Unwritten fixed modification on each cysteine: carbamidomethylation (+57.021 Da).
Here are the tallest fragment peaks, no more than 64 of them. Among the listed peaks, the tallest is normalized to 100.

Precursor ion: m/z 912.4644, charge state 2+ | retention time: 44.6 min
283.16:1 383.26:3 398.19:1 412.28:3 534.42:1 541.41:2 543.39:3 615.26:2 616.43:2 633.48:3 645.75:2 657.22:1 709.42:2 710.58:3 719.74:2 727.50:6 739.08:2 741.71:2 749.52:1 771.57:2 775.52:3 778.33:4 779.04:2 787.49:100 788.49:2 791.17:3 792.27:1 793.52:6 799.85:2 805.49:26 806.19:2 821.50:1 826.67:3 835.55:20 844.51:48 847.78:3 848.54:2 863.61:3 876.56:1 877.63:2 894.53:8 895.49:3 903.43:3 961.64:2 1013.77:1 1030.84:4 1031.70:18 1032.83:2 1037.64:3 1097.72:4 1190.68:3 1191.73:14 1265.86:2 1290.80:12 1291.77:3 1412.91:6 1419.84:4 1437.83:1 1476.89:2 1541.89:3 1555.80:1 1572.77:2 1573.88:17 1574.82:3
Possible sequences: {"K[+8.0142]NPGEVCPAK[+8.0142]WEEGAK[+8.0142]": "99%"}
Modifications: a heavy SILAC label on K1, a heavy SILAC label on K10 and a heavy SILAC label on K16 | Elemental formula: C60[13C]18H122N16[15N]6O25S | Precursor error: +2.4 ppm | Explained intensity: 72% | Backbone bonds with an ion: 12 of 15 | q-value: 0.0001 | Taxon: Staphylococcus aureus | Observed mass: 1822.914 Da | Residues whose order the peaks leave open: P8-A9, G14-K16
Explained peaks:
412.28 y4
534.42 b5
541.41 y5
633.48 b6
709.42 y6-H2O
727.50 y6
739.08 y13 2+
771.57 b13 2+
775.52 b7-H2O
787.49 y14 2+
793.52 b7
835.55 b15 2+ or y15-H2O 2+
844.51 y15 2+
863.61 y7
961.64 b9
1031.70 y9
1032.83 y9 isotope
1097.72 b10
1191.73 y10
1290.80 y11
1291.77 y11 isotope
1412.91 b12
1419.84 y12
1541.89 b13
1573.88 y14
1574.82 y14 isotope

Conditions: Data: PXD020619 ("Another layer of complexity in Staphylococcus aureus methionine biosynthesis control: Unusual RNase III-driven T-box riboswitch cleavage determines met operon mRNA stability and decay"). Taxonomy: Staphylococcus aureus subsp. aureus str. Newman. Proteolysis: trypsin. The peptide ions were fragmented by CID. Fragments were measured at unit resolution, so match them within 0.5 m/z.